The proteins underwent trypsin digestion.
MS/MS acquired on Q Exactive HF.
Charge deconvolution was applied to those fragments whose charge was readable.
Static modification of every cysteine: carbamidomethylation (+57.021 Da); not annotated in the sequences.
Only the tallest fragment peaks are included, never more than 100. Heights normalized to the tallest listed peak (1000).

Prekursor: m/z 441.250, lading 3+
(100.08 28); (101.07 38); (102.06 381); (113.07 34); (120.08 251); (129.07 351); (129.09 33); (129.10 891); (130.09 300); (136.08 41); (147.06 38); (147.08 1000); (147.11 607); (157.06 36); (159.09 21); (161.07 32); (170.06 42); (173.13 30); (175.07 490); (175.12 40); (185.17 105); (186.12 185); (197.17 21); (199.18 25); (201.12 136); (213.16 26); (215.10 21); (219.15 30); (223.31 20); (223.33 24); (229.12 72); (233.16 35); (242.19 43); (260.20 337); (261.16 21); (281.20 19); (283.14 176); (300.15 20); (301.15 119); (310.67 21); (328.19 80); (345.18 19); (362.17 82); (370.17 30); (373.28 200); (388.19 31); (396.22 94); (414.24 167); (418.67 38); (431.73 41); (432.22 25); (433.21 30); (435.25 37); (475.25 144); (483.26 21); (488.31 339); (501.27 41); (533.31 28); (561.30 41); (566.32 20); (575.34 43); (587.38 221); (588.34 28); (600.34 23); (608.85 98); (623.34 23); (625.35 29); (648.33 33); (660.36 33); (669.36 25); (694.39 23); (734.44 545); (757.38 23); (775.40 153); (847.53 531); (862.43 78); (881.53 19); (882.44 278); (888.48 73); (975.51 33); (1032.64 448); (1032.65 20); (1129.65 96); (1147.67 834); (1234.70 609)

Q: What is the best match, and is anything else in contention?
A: SSDGKLFVDILK
Confidence in the match: 0.99
Also possible: -

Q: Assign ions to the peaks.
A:
120.08 → imm. F
129.10 → y1-H2O
130.09 → y1-NH3
147.08 → a2
147.11 → y1
157.06 → b2-H2O
175.07 → b2
186.12 → internal-GK
201.12 → internal-DI-CO
215.10 → internal-VD
229.12 → internal-DI
233.16 → internal-LF-CO
242.19 → y2-H2O
260.20 → y2
261.16 → internal-LF
301.15 → internal-DGK
328.19 → internal-VDI
362.17 → internal-FVD
373.28 → y3
414.24 → internal-DGKL
435.25 → parent-H2O^3
475.25 → internal-LFVD
488.31 → y4
587.38 → y5
608.85 → y11-H2O^2
734.44 → y6
847.53 → y7
1032.64 → y9
1129.65 → y10-H2O
1147.67 → y10
1234.70 → y11

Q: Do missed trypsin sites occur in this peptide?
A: Cleavage did not occur after K5; the total is 1.